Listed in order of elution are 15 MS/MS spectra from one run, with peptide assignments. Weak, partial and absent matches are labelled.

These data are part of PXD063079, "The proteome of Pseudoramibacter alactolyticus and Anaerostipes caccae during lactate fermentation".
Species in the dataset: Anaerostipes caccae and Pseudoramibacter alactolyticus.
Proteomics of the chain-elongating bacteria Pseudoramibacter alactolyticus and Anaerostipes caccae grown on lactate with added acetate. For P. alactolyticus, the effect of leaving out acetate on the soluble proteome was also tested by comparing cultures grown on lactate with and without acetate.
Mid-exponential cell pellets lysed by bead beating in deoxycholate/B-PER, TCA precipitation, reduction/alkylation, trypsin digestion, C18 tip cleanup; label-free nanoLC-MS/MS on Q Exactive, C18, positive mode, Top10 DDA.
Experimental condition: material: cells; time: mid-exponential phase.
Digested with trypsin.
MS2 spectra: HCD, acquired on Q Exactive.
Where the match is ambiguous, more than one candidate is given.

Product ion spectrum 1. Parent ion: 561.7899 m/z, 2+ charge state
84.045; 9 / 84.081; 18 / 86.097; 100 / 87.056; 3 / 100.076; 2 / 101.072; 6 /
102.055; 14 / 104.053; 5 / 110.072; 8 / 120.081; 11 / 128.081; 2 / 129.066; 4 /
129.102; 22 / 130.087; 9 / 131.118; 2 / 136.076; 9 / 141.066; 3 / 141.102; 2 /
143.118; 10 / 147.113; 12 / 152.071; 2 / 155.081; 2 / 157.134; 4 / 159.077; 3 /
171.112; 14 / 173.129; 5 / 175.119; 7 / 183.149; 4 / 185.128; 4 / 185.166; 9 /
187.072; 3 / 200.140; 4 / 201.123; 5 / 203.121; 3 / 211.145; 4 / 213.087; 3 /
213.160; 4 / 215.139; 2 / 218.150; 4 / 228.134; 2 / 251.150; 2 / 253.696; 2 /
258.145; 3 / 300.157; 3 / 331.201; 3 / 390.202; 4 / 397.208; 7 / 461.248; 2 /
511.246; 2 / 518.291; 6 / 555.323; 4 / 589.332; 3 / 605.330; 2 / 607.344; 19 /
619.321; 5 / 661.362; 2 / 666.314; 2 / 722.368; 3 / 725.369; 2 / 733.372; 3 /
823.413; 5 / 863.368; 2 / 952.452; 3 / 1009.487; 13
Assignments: 147.113 y1 +K, 218.150 y2 +A, 607.344 y5 +P(+15.99)LY, 722.368 y6 +D, 823.413 y7 +T, 952.452 y8 +E, 1009.487 y9 +G, 171.112 b2 +LG, 300.157 b3 +E, 129.102 y1-H2O, 130.087 y1-NH3, 200.140 y2-H2O, 201.123 y2-NH3, 143.118 a2, 159.077 int(GE-CO), 187.072 int(GE), 390.202 int(P(+15.99)LY), 84.045 imm. E-H2O, 84.081 imm. K-NH3, 86.097 imm. L/I, 102.055 imm. E, 136.076 imm. Y
Candidates: {"LGETDP(+15.99)LYAK": "low, 40%"}
Observed mass: 1121.565 Da

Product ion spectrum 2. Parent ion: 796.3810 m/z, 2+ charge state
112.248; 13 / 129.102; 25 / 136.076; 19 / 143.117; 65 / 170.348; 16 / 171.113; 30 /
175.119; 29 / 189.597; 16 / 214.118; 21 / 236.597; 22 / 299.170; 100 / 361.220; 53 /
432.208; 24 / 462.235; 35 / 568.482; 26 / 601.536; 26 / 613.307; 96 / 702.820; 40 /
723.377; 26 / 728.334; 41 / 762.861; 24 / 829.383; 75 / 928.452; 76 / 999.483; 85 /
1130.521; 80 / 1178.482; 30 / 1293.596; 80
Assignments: 175.119 y1 +R, 361.220 y3 +SV, 613.307 y5 +HN(+0.98), 728.334 y6 +D, 829.383 y7 +T, 928.452 y8 +V, 999.483 y9 +A, 1130.521 y10 +M, 1293.596 y11 +Y, 171.113 b2 +GI, 299.170 b3 +Q, 462.235 b4 +Y, 702.820 y12-NH3²⁺, 143.117 a2, 136.076 imm. Y
Candidates: {"GIQYMAVTDHN(+0.98)SVR": "very high, 98%"}
Organism: Anaerostipes caccae | Observed mass: 1590.747 Da

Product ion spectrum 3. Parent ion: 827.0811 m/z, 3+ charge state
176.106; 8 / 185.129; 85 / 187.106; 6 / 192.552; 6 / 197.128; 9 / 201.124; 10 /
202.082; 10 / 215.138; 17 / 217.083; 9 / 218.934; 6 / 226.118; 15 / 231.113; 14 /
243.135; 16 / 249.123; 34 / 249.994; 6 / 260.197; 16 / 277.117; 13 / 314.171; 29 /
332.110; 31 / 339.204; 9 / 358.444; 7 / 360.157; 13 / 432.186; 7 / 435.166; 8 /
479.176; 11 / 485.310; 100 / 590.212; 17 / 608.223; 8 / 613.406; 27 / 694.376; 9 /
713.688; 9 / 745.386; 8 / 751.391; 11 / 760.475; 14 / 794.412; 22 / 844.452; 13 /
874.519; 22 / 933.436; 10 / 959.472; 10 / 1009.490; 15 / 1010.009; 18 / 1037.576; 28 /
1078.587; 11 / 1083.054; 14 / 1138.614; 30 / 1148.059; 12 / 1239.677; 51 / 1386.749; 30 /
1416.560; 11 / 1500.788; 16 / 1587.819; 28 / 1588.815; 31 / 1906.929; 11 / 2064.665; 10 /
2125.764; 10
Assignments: 260.197 y2 +LK, 485.310 y4 +PQ, 613.406 y5 +K, 760.475 y6 +F, 874.519 y7 +N, 1037.576 y8 +Y, 1138.614 y9 +T, 1239.677 y10 +T, 1386.749 y11 +F, 1500.788 y12 +N, 1587.819 y13 +S, 794.412 y13²⁺, 1009.490 y17²⁺, 185.129 b2 +AI, 314.171 b3 +E, 187.106 int(VS), 202.082 int(SN), 215.138 int(IE-CO), 217.083 int(TD), 226.118 int(PQ), 231.113 int(FT-H2O), 243.135 int(IE), 249.123 int(FT), 277.117 int(EF), 332.110 int(TDD), 339.204 int(PQL), 479.176 int(FTDD), 1588.815 y13 isotope
Candidates: {"AIEFTDDVSNFTTYNFKPQLK picked at isotope +1": "very high, 99%"}
Organism: Anaerostipes caccae | Observed mass: 2478.221 Da (M+1 peak)

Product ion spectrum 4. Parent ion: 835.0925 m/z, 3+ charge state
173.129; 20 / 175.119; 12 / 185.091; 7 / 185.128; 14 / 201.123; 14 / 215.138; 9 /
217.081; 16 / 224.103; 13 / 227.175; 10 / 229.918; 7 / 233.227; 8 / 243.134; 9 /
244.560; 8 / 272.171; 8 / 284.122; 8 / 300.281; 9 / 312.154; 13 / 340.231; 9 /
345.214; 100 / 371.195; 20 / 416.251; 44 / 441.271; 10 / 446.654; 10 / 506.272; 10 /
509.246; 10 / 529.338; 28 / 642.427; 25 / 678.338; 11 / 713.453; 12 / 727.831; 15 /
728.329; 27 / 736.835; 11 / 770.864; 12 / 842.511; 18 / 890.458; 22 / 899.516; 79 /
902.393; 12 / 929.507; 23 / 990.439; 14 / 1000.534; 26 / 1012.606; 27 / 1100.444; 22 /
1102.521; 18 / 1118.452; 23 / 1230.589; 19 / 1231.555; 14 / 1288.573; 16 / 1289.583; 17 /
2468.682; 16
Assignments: 345.214 y3 +PTK, 416.251 y4 +A, 529.338 y5 +L, 642.427 y6 +L, 713.453 y7 +A, 842.511 y8 +E, 899.516 y9 +G, 1012.606 y10 +L, 217.081 b2 +ES, 1118.452 b9, 1231.555 b10 +L, 1288.573 b11 +G, 312.154 b3-H2O, 1100.444 b9-H2O, 736.835 b13-H2O²⁺, 173.129 int(SL-CO), 185.128 int(AL), 201.123 int(SL), 215.138 int(TL), 227.175 int(LL), 243.134 int(LE), 371.195 int(LGEA), 1289.583 b11 isotope
Candidates: {"ESLETYHEELGTTLGEALLAPTK picked at isotope +1": "very high, 99%"}
Organism: Anaerostipes caccae | Observed mass: 2502.256 Da (M+1 peak)

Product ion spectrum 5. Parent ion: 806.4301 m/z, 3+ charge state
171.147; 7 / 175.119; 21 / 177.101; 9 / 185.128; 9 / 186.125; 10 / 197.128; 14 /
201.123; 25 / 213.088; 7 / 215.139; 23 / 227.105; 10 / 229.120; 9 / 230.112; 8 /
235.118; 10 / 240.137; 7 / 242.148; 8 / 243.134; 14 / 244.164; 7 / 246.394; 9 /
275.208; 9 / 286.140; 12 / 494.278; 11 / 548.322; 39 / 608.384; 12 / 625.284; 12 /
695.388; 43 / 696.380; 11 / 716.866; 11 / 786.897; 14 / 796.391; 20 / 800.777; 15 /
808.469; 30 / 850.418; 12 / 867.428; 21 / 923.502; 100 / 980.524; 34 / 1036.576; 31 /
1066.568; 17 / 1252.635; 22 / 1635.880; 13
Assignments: 175.119 y1 +R, 548.322 y4 +PYL, 695.388 y5 +F, 808.469 y6 +I, 923.502 y7 +D, 1036.576 y8 +I, 796.391 b7, 867.428 b8 +A, 980.524 b9 +I, 1252.635 b12 +TGN, 850.418 b8-NH3, 185.128 int(IA), 197.128 int(IT-H2O), 201.123 int(ID-CO), 215.139 int(IT), 229.120 int(ID), 230.112 int(QT), 242.148 int(QI)
Candidates: {"TTNQTHIAITGNQIDIFPYLR picked at isotope +1": "very high, 99%"}
Organism: Anaerostipes caccae | Observed mass: 2416.268 Da (M+1 peak)

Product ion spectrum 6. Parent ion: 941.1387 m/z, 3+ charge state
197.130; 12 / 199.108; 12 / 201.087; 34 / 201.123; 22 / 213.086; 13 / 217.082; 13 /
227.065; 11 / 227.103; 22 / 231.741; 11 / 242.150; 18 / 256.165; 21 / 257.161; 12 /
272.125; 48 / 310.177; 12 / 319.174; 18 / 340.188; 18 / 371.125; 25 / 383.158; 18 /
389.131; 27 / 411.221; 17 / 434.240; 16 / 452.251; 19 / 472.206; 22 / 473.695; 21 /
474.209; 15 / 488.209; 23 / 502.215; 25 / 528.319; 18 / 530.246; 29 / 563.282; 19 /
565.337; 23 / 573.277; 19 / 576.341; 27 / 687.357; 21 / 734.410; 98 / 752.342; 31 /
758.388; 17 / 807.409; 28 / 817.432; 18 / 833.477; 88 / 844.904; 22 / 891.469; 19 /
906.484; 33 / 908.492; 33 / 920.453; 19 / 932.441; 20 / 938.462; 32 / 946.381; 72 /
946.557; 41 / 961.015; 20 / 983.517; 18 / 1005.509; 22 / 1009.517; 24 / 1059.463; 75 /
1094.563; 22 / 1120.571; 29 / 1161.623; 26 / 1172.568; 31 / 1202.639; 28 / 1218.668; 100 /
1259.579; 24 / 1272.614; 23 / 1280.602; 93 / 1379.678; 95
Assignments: 576.341 y5, 734.410 y7 +SA, 833.477 y8 +V, 946.557 y9 +L, 1218.668 y12 +GNT, 946.381 b8, 473.695 b8²⁺, 1059.463 b9 +I, 530.246 b9²⁺, 1172.568 b10 +I, 752.342 b13²⁺ +DDT, 257.161 y2-H2O
Candidates: {"SNNHMYAQIIDDTVGNTLVSASTLQK picked at isotope +1": "high, 90%"}
Organism: Anaerostipes caccae | Observed mass: 2820.394 Da (M+1 peak)

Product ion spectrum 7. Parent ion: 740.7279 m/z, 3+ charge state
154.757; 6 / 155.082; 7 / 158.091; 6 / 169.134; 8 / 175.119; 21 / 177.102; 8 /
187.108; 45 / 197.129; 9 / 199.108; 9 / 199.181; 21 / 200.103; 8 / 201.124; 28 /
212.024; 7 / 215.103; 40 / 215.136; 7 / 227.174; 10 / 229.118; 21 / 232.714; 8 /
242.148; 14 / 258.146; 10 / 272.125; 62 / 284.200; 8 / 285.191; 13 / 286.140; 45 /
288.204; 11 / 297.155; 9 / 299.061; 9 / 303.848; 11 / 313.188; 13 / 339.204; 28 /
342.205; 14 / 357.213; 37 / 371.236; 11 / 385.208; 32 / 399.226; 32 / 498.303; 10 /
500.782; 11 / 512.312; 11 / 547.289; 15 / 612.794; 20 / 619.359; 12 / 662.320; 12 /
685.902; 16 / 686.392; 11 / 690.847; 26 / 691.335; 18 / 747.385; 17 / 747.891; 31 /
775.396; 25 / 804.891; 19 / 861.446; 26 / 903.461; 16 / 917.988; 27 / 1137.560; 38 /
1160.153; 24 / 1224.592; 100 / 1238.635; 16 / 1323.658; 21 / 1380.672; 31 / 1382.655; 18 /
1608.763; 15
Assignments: 175.119 y1 +R, 547.289 y4 +EKD, 662.320 y5 +D, 775.396 y6 +L, 903.461 y7 +Q, 1137.560 y9 +SF, 1224.592 y10 +S, 612.794 y10²⁺, 1323.658 y11 +V, 1380.672 y12 +G, 690.847 y12²⁺, 747.385 y13²⁺ +L, 1608.763 y14 +D, 804.891 y14²⁺, 861.446 y15²⁺ +L, 917.988 y16²⁺ +L, 215.103 b2 +VD, 272.125 b3 +G, 385.208 b4 +I, 158.091 y1-NH3, 187.108 a2, 357.213 a4, 199.181 int(IL-CO), 201.124 int(LD-CO), 227.174 int(IL), 229.118 int(LD), 242.148 int(QL), 258.146 int(EK), 284.200 int(GIL), 286.140 int(DGI), 342.205 int(LLD), 399.226 int(DGIL), 747.891 y13²⁺ isotope
Candidates: {"VDGILLDLGVSSFQLDEKDR picked at isotope +1": "very high, 99%"}
Organism: Anaerostipes caccae | Observed mass: 2219.162 Da (M+1 peak)

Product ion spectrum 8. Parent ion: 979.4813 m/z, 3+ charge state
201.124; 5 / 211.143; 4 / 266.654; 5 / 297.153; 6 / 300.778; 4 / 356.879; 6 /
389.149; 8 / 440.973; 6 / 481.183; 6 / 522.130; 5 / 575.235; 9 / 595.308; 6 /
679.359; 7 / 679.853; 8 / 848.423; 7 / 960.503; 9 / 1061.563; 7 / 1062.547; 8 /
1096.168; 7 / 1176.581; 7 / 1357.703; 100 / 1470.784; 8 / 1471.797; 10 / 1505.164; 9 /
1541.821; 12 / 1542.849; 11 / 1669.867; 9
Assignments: 960.503 y7, 1061.563 y8 +T, 595.308 y9²⁺ +Q, 1357.703 y11 +PA, 679.359 y11²⁺, 1470.784 y12 +L, 1541.821 y13 +A, 1669.867 y14 +Q, 389.149 b3 +LDC(+57.02), 201.124 a2, 211.143 int(LP), 297.153 int(PAQ), 1471.797 y12 isotope
Candidates: {"LDC(+57.02)ASDAFDTAVQALPAQTLWSYHVR picked at isotope +1": "high, 90%"}
Organism: Anaerostipes caccae | Observed mass: 2935.422 Da (M+1 peak)

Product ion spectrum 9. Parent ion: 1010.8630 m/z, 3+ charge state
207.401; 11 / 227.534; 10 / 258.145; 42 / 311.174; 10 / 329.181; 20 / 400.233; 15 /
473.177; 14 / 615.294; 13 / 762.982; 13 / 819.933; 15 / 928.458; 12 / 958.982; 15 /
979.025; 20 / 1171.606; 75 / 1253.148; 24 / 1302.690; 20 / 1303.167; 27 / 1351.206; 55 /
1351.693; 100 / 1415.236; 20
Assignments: 958.982 y16²⁺, 1171.606 y20²⁺, 1253.148 y21²⁺ +Y, 1302.690 y22²⁺ +V, 1351.206 y23²⁺ +P, 1415.236 y25²⁺ +GA, 258.145 b3 +TVG, 329.181 b4 +A, 311.174 b4-H2O, 1351.693 b25-H2O²⁺
Candidates: {"TVGAPVYPTNIGIDRELFYNSILEGYK picked at isotope +1": "high, 90%"}
Organism: Anaerostipes caccae | Observed mass: 3029.567 Da (M+1 peak)

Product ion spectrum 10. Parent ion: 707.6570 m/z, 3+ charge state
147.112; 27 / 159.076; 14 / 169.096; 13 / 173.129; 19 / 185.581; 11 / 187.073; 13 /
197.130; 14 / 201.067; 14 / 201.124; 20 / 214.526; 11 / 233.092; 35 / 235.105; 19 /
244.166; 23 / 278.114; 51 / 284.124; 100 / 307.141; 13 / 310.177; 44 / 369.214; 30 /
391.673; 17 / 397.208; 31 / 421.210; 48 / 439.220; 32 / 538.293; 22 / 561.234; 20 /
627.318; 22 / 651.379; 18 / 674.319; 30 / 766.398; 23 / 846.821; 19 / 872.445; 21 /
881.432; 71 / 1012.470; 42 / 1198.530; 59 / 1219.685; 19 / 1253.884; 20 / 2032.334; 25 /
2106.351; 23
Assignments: 147.112 y1 +K, 310.177 y2 +Y, 439.220 y3 +E, 538.293 y4 +V, 651.379 y5 +L, 766.398 y6 +D, 881.432 y7 +D, 1012.470 y8 +M, 1198.530 y10 +GE, 278.114 b2 +YN, 561.234 b5 +PAD, 674.319 b6 +I, 421.210 y3-H2O, 159.076 int(TG), 169.096 int(PA), 187.073 int(AD), 284.124 int(PAD), 397.208 int(PADI)
Candidates: {"YNPADIFTGEMDDLVEYK picked at isotope +1": "very high, 99%"}
Organism: Anaerostipes caccae | Observed mass: 2119.949 Da (M+1 peak)

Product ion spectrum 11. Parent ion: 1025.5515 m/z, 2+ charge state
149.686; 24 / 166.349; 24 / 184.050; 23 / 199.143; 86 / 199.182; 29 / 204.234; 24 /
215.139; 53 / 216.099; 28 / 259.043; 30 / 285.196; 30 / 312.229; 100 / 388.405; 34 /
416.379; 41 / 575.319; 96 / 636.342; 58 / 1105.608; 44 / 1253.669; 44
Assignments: 636.342 y6, 1105.608 y11, 199.143 b2 +VV, 312.229 b3 +L
Candidates: {"VVLIENEFGEIGIDGGFLK picked at isotope +1": "low, 60%"}
Observed mass: 2049.088 Da (M+1 peak)

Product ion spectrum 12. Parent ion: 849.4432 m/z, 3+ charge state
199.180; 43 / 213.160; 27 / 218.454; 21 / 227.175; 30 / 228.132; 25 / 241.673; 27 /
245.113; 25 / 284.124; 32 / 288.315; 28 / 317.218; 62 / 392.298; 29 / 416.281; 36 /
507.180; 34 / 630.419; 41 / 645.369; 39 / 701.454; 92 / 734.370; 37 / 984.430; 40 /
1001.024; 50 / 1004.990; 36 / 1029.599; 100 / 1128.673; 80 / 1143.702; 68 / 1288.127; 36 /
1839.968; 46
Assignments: 317.218 y3 +AVK, 416.281 y4 +V, 630.419 y6 +TI, 701.454 y7 +A, 1029.599 y10 +DNV, 1128.673 y11 +V, 284.124 int(PAD)
Candidates: {"AINSSM(+15.99)LPADAGC(+57.02)IVDNVATIVAVK picked at isotope +1": "moderate, 80%", "AINSSMLP(+15.99)ADAGC(+57.02)IVDNVATIVAVK picked at isotope +1": "very low, 10%"}
Localization is not certain.
Organism: Anaerostipes caccae | Observed mass: 2545.308 Da (M+1 peak)

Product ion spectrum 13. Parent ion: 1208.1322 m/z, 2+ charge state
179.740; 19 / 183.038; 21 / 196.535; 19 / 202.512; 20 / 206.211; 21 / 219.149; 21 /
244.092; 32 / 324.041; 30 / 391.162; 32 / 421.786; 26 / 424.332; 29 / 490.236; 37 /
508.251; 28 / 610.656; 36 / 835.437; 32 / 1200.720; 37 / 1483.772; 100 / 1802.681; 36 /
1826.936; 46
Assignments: 1483.772 y14, 244.092 b2 +EN, 391.162 b3 +F, 490.236 b4 +V
Candidates: {"ENFVVTIQPGVLLNDLAEDAEK picked at isotope +1": "low, 55%"}
Observed mass: 2414.250 Da (M+1 peak)

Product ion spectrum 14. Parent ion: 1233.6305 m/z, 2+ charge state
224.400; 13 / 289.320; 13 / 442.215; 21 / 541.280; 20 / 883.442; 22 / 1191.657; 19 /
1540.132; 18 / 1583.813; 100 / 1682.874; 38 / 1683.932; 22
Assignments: 1583.813 y13, 1682.874 y14 +V
Candidates: {"IYTHMHVREDDISLFGFRTK picked at isotope +1": "low, 55%"}
Observed mass: 2465.246 Da (M+1 peak)

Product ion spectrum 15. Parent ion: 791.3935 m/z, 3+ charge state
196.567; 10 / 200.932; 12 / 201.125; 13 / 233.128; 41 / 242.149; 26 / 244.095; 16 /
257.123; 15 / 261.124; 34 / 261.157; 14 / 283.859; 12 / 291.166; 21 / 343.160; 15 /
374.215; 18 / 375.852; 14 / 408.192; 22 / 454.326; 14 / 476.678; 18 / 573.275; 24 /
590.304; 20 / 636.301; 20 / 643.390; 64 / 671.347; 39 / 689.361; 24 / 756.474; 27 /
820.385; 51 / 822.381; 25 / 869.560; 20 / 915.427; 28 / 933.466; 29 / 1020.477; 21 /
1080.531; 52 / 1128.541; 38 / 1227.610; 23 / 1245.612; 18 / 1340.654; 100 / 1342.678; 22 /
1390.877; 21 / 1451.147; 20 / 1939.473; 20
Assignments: 291.166 y3 +GSK, 820.385 y7, 933.466 y8 +I, 1080.531 y9 +F, 1340.654 y11 +PY, 257.123 b2 +QQ, 689.361 b6, 573.275 b5-NH3, 671.347 b6-H2O, 915.427 b8-NH3, 343.160 int(VNE), 408.192 int(PYF), 636.301 int(PYFID), 822.381 int(PYFIDW)
Candidates: {"QQSFVVNEVPYFIDWIDGSK picked at isotope +1": "high, 85%"}
Organism: Anaerostipes caccae | Observed mass: 2371.159 Da (M+1 peak)